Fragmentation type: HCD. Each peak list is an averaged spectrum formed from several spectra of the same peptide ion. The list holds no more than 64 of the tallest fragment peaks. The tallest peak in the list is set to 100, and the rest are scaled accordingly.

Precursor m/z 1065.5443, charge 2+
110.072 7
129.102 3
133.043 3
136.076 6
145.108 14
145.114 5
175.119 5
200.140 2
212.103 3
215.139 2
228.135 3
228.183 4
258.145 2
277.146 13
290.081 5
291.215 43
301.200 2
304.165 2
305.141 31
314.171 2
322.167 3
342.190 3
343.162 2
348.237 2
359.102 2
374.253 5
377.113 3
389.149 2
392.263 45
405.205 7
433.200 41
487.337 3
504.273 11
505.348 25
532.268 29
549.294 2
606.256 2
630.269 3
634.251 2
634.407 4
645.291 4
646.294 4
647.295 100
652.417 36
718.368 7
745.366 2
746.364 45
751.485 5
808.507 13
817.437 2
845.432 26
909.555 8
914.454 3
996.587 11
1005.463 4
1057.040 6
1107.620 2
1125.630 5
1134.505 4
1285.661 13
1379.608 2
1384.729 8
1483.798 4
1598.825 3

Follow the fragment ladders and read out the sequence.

With m/z 1065.5443 and charge 2+, the precursor has a neutral mass of 2129.074 Da.

Starting from water plus a proton (19.018), the y series reads from the C-terminus:
y1 291.215: +272.197 = K(+144.10)
y2 392.263: +101.048 = T
y3 505.348: +113.085 = L/I
y4 652.417: +147.069 = F
y5 751.485: +99.068 = V
y6 808.507: +57.022 = G
y7 909.555: +101.048 = T
y8 996.587: +87.032 = S
y9 1125.630: +129.043 = E
y? 1285.661: +160.031 = perhaps C + G (order unknown)
y? 1384.729: +99.068 = V
y? 1483.798: +99.069 = V
y? 1598.825: +115.027 = D
Step from the final y ion to the whole peptide (MH+): 531.26 = an open gap

b ladder (N-terminus first), start = proton (1.007):
b? 305.141: +304.134 = perhaps C + G, after taking off the terminal +144.10 (order unknown)
b? 433.200: +128.059 = Q
b? 532.268: +99.068 = V
b? 647.295: +115.027 = D
b? 746.364: +99.069 = V
b? 845.432: +99.068 = V
b? 1005.463: +160.031 = perhaps C + G (order unknown)
b? 1134.505: +129.042 = E
b? 1379.608: +245.103 = perhaps M + N (order unknown)

These steps get as far as (304.134 Da)QVDVV(160.031 Da)ESTGVFLTK[+144.1021], leaving the gaps open. Leu and Ile weigh the same, so both are written L.

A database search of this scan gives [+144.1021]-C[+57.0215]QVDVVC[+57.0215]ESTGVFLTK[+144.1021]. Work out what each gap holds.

304.134: [+144.1021]-C[+57.0215], 304.133 by calculation
160.031: C[+57.0215], 160.031 by calculation
Total: 2129.074 Da calculated, 2129.074 Da from the precursor.

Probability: 0.99
Peak assignments: y1 (291.215) | y2 (392.263) | y3 (505.348) | y4 (652.417) | y5 (751.485) | y6 (808.507) | y7 (909.555) | y8 (996.587) | y9 (1125.630) | y10 (1285.661) | y11 (1384.729) | y12 (1483.798) | y13 (1598.825) | b1 (305.141) | b2 (433.200) | b3 (532.268) | b4 (647.295) | b5 (746.364) | b6 (845.432) | b7 (1005.463) | b8 (1134.505) | b11 (1379.608) | y2-H2O (374.253) | y3-H2O (487.337) | y4-H2O (634.407) | y9-H2O (1107.620) | b4-NH3 (630.269) | a1 (277.146) | a2 (405.205) | a3 (504.273) | a5 (718.368) | a6 (817.437) | parent-NH3 2+ (1057.040) | internal QV-CO (200.140) | internal LT (215.139) | internal QV (228.135) | internal TGV (258.145) | internal C[+57.0215]E (290.081) | internal GVF (304.165) | internal VDV (314.171) | internal QVD (343.162) | internal C[+57.0215]ES-H2O (359.102) | internal C[+57.0215]ES (377.113) | internal VC[+57.0215]E (389.149) | imm C(cam) (133.043) | intact tag (145.108)